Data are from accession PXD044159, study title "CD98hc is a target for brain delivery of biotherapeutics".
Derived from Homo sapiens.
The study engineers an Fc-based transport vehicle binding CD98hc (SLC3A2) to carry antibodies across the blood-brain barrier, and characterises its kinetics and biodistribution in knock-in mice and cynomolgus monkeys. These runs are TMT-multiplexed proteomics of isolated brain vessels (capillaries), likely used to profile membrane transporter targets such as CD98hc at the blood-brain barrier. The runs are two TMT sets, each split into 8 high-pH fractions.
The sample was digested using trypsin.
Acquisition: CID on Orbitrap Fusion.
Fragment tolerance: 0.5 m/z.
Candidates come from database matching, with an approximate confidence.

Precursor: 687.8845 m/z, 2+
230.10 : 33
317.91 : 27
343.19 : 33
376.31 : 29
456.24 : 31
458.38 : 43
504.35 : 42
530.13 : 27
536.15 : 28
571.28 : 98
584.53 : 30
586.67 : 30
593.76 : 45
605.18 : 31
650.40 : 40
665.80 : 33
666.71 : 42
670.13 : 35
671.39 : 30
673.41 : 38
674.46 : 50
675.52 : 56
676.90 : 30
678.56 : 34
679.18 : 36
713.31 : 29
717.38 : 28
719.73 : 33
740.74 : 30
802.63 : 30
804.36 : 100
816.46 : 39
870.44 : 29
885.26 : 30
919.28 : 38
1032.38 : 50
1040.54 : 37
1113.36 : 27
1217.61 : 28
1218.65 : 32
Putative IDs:
* [+229.1629]-IIDEQLVC[+57.0215]R (0.98)
Modifications: a TMT 6/10/11-plex tag on the N-terminus and carbamidomethylation on C8
Chemical formula: C56[13C]4H104N15[15N]O18S
Calculated monoisotopic mass: 1373.7540 Da
Intensity explained: 30%
Bond coverage: 4 of 8
Taxon: Homo sapiens
Observed mass: 1373.754 Da
Interpreted peaks:
804.36 → y6
571.28 → b3
1032.38 → y8
919.28 → y7
1040.54 → b7
679.18 → precursor-H2O 2+
343.19 → b1
456.24 → b2
530.13 → y4-NH3